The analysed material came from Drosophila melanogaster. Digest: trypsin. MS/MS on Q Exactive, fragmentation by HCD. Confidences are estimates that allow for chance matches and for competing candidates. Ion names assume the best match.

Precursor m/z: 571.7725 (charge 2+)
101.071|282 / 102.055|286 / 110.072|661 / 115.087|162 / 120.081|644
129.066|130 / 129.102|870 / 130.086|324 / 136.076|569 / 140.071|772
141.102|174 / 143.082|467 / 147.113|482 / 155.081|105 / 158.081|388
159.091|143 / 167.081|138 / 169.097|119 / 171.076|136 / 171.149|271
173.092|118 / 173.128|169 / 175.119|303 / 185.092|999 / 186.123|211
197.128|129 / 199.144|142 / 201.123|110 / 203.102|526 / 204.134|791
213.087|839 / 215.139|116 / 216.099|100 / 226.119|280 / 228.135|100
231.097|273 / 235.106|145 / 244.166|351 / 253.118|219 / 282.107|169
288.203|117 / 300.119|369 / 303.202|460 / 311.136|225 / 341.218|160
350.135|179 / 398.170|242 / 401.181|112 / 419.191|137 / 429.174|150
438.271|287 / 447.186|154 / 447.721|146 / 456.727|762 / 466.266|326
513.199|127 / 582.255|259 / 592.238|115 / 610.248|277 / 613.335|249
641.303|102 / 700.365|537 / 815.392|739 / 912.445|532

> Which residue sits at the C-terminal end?
K, that is, lysine.

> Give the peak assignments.
a(1)	102.055
imm(F)	120.081
y(1)-18	129.102
y(1)-17	130.086
imm(Y)	136.076
y(1)	147.113
y(2)-18	186.123
a(2)	203.102
y(2)	204.134
b(2)-18	213.087
b(2)	231.097
int SF	235.106
int PDS-18	282.107
int PDS	300.119
y(3)	303.202
int FY	311.136
int DSF	350.135
int SFY	398.170
int PDSF	447.186
y(8)-18(2+)	447.721
y(8)(2+)	456.727
y(4)	466.266
int DSFY	513.199
int PDSFY	610.248
y(5)	613.335
y(6)	700.365
y(7)	815.392
y(8)	912.445

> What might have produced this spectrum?
ETPDSFYVGK
P(correct): 99%